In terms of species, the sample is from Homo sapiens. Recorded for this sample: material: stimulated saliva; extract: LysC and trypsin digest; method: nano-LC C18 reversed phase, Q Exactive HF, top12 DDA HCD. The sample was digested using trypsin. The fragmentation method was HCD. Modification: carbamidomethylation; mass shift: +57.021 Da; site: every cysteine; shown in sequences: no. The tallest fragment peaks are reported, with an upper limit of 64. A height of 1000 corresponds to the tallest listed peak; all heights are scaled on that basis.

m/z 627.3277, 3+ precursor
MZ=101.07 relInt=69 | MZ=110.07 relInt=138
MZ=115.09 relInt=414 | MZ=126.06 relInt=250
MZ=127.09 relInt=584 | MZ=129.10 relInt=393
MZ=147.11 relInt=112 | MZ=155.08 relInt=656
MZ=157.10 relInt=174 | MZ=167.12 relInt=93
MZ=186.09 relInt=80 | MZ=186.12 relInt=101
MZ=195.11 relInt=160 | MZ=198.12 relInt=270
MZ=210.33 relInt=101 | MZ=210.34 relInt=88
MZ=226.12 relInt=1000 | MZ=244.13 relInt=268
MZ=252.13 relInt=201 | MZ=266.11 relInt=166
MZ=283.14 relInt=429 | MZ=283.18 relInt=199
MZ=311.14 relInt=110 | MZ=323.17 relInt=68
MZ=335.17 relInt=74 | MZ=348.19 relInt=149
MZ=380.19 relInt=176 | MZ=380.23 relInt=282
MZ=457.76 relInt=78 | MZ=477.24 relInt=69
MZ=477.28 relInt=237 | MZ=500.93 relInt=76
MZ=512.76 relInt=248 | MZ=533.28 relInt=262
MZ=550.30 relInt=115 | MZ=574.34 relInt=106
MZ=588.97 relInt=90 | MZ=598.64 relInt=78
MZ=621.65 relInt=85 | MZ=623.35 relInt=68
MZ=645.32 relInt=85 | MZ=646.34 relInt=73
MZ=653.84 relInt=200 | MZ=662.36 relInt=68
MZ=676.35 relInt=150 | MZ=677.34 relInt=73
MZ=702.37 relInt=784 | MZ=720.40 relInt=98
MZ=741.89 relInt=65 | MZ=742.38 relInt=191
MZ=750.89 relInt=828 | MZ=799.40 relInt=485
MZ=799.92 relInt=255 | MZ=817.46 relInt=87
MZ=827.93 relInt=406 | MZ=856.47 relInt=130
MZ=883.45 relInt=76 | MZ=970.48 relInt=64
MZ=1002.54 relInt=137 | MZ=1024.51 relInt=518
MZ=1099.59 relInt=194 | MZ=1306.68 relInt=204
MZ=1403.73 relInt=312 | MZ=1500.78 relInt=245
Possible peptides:
* PQGPPPPGKPQGPPAQ[Deamidated]GGSK, 99%
Modifications: deamidation on Q16; Elemental formula: C83H130N24O26; Calculated monoisotopic mass: 1878.9588 Da; Precursor error: +1.3 ppm; Matched intensity: 67%; Precursor neutral mass: 1878.961 Da; Residues the ladder does not order: P1-Q2, P7-K9, P10-G12, P14-A15, G17-S19
What each peak is:
226.12 b(2)
750.89 y(16)²⁺
155.08 int(GP)
127.09 int(GP-CO)
1024.51 y(11)
283.14 b(3)
827.93 y(18)²⁺
129.10 y(1)-H2O
1403.73 b(15)
380.23 int(PPGK)
198.12 a(2)
533.28 y(17)³⁺
512.76 y(11)²⁺
1500.78 y(16)
477.28 int(PPPGK)
1306.68 y(14)
252.13 int(GPP)
653.84 y(14)²⁺
283.18 int(PGK)
742.38 y(8)
380.19 b(4)
266.11 b(3)-NH3
195.11 int(PP)
348.19 y(4)
856.47 b(9)
147.11 y(1)
186.12 int(GK)
167.12 int(PP-CO)
621.65 p-NH3³⁺
645.32 y(7)
186.09 int(QG)
883.45 y(19)-NH3²⁺
477.24 b(5)
101.07 imm(Q)
323.17 int(GPPA)
741.89 y(16)-H2O²⁺